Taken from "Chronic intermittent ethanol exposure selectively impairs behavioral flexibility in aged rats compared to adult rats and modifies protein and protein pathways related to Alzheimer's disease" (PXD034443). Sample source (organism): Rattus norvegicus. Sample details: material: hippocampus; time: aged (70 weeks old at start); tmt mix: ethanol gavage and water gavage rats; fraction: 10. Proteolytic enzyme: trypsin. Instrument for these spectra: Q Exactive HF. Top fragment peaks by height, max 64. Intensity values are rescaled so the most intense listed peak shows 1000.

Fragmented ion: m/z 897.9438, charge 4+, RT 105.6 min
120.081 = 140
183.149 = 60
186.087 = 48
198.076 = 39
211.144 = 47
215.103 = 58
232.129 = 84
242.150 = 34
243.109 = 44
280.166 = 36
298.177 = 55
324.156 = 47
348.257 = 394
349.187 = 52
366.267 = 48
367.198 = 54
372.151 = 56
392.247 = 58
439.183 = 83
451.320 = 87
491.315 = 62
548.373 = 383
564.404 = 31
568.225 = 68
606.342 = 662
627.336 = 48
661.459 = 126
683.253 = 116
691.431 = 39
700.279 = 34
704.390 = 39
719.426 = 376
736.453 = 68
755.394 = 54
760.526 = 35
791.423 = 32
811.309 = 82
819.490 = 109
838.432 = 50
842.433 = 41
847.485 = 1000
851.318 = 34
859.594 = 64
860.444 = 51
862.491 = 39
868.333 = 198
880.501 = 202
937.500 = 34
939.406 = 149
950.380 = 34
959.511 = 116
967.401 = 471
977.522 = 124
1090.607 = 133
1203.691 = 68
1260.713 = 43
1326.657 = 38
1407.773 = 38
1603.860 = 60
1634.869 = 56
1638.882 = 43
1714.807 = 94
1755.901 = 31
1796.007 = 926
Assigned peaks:
232.129 y2
392.247 b1
491.315 b2
606.342 b3
719.426 b4
847.485 b5
1714.807 b13
215.103 y2-NH3
691.431 a4
819.490 a5
280.166 int PLS-H2O
298.177 int PLS
324.156 int PPE
372.151 int NQE
439.183 int PPED
568.225 int PPEDE
627.336 int PLSSIE
683.253 int PPEDED
120.081 F immonium
Peptide call: (+304.21)-SVDIQPPEDEDQGVPLSSIEQTVNQEFANV (60%); or anything else (40%)